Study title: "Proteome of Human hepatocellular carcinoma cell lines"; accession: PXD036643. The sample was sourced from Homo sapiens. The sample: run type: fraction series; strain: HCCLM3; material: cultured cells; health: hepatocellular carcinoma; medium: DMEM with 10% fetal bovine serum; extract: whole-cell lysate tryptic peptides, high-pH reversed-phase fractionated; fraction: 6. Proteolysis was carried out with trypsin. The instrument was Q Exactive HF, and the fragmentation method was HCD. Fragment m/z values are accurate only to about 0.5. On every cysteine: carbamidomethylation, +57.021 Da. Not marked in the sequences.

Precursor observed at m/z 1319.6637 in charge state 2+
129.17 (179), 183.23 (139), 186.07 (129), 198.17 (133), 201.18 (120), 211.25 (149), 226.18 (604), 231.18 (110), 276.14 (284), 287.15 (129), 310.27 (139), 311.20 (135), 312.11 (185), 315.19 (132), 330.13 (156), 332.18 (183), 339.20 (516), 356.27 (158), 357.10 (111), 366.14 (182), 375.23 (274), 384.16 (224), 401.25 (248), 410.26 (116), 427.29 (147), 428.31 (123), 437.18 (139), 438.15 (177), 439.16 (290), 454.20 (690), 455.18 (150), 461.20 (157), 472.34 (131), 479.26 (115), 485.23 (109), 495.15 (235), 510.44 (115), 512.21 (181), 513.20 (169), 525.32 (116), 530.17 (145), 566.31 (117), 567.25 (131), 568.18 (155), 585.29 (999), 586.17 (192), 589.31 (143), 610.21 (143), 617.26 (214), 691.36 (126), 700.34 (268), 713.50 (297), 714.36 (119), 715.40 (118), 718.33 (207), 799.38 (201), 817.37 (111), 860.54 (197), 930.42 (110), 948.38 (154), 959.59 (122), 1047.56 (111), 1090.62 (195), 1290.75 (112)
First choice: GGTNAEMAPQIDYTVMVFKPIVEK
P(correct): 90%
Mods: none | Formula: C118H188N28O36S2 | Calculated monoisotopic mass: 2637.3182 Da | Error: -2.0 ppm | Cleavages seen: 11 of 23 | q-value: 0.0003 | Source protein: RNA 3'-terminal phosphate cyclase (RTCA, O00442) | Residues: 123-146 | Organism: Homo sapiens | Measured neutral mass: 2637.313 Da | Order not shown by the fragments: G1-N4, M7-Y13, T14-V15, P20-I21, E23-K24
Peak identities: y2 = 276.14 | y3 = 375.23 | y5 = 585.29 | y6 = 713.50 | y7 = 860.54 | y8 = 959.59 | y9 = 1090.62 | y11 = 1290.75 | b4 = 330.13 | b5 = 401.25 | b6 = 530.17 | y1-H2O = 129.17 | b3-H2O = 198.17 | b4-H2O = 312.11 | b5-NH3 = 384.16 | b6-H2O = 512.21 | y5 iso1 = 586.17